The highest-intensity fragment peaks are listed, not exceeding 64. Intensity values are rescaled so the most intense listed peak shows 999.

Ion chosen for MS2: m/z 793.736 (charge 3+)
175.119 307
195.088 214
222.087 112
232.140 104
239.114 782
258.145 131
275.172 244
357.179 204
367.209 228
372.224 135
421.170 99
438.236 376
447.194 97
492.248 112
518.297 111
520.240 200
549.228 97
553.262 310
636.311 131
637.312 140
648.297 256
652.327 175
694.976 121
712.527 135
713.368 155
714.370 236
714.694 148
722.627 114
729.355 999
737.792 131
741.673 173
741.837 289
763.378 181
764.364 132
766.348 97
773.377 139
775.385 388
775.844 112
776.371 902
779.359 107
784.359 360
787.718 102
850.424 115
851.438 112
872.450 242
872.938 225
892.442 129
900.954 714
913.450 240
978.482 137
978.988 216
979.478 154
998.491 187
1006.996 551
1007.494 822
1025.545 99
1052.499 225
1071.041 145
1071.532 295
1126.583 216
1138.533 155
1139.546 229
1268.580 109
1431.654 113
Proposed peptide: THKPDPGTPQH[Carbamidomethyl]TSSRPPEPQK (less likely, 25%); else THKPD[Carbamidomethyl]PGTPQHTSSRPPEPQK (less likely, 10%); else something else (more likely than not, 65%)
Localization is not certain.
Observed mass: 2378.186 Da
Fragment ions, assuming the first:
b2	239.114
y2-17	258.145
y2	275.172
b3	367.209
y3	372.224
int. KPDP	438.236
y11-17^2	652.327
y16-17^2	892.442
y16^2	900.954
b9-18	913.450
y18^2	1006.996
y18^2 13C	1007.494
y9	1025.545
y19^2	1071.041
y10	1126.583

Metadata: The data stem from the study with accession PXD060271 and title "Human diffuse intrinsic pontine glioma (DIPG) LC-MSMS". The sample originates from Homo sapiens. The digest was prepared with trypsin. Note that the data were acquired on Q Exactive HF with HCD fragmentation.